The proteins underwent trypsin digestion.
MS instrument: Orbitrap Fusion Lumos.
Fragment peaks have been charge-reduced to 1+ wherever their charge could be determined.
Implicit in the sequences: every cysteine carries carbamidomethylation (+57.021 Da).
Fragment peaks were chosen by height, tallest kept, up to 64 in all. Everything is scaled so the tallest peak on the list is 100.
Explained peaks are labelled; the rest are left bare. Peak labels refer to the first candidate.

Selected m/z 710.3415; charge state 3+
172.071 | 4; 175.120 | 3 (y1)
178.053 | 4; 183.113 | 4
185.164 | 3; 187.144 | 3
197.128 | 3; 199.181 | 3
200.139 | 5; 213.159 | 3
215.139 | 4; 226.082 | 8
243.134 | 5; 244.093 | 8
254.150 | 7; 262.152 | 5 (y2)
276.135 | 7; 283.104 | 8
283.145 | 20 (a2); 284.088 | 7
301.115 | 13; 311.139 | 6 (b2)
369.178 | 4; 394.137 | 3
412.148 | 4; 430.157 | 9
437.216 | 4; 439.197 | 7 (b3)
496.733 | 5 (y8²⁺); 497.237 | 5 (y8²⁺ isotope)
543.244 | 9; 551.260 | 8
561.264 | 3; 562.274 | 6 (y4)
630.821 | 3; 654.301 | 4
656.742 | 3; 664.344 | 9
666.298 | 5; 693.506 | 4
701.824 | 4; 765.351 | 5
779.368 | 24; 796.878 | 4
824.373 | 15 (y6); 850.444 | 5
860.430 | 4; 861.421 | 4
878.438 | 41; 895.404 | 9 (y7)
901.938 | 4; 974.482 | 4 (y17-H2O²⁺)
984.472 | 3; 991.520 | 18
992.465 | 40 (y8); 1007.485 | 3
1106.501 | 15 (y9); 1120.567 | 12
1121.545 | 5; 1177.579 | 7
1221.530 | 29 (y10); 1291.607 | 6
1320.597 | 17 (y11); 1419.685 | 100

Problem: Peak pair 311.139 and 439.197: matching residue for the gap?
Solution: The match is glutamine (Q): gap 128.058, residue mass 128.059.

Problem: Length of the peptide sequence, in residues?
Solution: Length: 18 residues.

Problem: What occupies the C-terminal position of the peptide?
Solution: R, arginine.

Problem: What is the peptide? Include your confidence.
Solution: YFQVGTIVDNPADFYHSR (near certain, 99%)